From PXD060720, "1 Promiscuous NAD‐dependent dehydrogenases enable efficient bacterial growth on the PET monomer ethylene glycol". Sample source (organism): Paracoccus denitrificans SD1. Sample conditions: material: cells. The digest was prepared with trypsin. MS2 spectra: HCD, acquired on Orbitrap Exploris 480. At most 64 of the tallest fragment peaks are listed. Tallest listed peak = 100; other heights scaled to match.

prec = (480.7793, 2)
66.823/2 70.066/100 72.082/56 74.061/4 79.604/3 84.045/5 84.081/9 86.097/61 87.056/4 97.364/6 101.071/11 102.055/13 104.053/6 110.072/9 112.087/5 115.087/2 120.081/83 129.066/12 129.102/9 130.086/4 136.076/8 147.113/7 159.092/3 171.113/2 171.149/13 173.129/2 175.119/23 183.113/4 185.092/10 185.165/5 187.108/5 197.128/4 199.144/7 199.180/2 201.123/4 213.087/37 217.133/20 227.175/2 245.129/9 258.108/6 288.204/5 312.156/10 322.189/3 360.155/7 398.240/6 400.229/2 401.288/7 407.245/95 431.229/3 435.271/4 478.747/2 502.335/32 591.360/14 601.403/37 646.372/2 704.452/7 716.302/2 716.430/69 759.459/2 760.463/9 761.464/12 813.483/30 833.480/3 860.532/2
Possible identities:
1) FPDVTLIR: 99%
Mods: none
Chemical formula: C45H73N11O12
Explained intensity: 76%
Bonds covered: 7 of 7
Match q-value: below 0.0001
Observed mass: 959.544 Da
Labelled peaks: 70.066 immonium P, 72.082 immonium V, 74.061 immonium T, 86.097 immonium L/I, 112.087 immonium R-NH3, 120.081 immonium F, 173.129 VT-CO internal, 175.119 y1, 183.113 VT-H2O internal, 185.092 PD-CO internal, 199.180 LI-CO internal, 201.123 VT internal, 213.087 PD internal, 217.133 a2, 227.175 LI internal, 245.129 b2, 288.204 y2, 312.156 PDV internal, 360.155 b3, 398.240 y7-H2O^2, 401.288 y3, 407.245 y7^2, 502.335 y4, 601.403 y5, 716.430 y6, 813.483 y7